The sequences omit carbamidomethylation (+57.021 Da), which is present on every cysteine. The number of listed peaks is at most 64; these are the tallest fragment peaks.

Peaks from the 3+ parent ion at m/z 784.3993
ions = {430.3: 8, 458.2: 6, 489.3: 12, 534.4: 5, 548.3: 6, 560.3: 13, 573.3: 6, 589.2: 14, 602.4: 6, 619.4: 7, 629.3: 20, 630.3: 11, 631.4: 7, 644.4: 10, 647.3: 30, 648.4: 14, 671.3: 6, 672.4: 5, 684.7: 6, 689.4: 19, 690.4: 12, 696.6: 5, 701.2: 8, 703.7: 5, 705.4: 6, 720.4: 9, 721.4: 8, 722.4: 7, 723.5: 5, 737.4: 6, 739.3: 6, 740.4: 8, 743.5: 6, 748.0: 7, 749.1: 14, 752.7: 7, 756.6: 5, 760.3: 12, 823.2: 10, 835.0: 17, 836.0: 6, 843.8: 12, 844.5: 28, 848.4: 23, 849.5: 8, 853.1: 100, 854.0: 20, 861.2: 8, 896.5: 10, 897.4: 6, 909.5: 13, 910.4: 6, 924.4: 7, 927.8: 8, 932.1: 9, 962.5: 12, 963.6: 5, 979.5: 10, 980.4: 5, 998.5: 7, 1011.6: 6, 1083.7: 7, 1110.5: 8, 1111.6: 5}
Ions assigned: 489.3: y3, 534.4: b4, 560.3: y4, 619.4: a5, 647.3: b5, 648.4: b5 M+1, 689.4: y5, 760.3: y6, 823.2: b15-H2O++, 853.1: y15++, 896.5: b16++, 909.5: y16++, 932.1: b17++, 962.5: y8, 963.6: y8 M+1
Proposed sequence: FVTWLPPFSNSLTTAEAWQR 0.90
Calculated mass: 2350.1746 Da
Precursor error: +0.6 ppm
Share of listed intensity explained: 39%
Backbone bonds with an ion: 7 of 19
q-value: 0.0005
Protein: Aminotransferase class IV (TCDM_04704, V5B0F3)
Position in protein: 230-249
Protein's organism: Trypanosoma cruzi
Measured neutral mass: 2350.176 Da

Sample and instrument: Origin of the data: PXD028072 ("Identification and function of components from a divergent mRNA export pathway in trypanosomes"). The sample was prepared from Trypanosoma cruzi Dm28c. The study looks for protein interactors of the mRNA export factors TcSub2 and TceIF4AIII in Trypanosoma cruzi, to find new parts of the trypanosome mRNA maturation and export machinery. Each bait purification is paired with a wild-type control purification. Sample details: strain: Dm28c; genotype: wild type. Proteins were proteolysed with trypsin. The measurements were made on LTQ Orbitrap XL ETD. MS2 resolution: low (0.5 m/z tolerance).